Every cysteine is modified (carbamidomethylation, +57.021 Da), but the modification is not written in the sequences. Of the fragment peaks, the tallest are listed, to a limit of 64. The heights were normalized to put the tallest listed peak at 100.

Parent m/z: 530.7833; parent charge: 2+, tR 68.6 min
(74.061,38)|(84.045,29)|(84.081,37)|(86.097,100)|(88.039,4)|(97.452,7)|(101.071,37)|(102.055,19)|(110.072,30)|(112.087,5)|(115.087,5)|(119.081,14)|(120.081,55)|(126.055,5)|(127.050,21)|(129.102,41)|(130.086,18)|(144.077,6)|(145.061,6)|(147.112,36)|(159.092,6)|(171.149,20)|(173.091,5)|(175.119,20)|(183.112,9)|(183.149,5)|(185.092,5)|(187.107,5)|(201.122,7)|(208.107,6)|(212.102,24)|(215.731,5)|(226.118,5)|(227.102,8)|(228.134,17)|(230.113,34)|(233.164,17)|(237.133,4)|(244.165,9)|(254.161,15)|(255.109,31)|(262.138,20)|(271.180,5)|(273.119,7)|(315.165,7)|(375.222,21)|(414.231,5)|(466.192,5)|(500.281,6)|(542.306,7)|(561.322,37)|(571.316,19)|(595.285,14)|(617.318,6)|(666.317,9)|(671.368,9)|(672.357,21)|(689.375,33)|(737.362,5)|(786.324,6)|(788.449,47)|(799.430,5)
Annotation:
86.10,L/I immonium
788.45,y7
129.10,y1-H2O
74.06,T immonium
561.32,y5
101.07,Q immonium
84.08,K-NH3 immonium
147.11,y1
689.38,y6
255.11,b2-H2O
84.05,Q-NH3 immonium
672.36,y6-NH3
375.22,y3
262.14,y2
130.09,y1-NH3
671.37,y6-H2O
315.17,internal VQS
273.12,b2
145.06,b1
799.43,b7
414.23,internal VQSV
88.04,D immonium
Putative IDs:
1. [Carbamyl]-TQVQSVIDK (confidence 90%)
Mods: carbamylation on the N-terminus; Molecular formula: C44H77N13O17; Observed mass: 1059.552 Da; Order not fixed by the main ion series: S5-V6

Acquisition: Proteolytic enzyme: trypsin. Mass spectrometer used: Q Exactive Plus.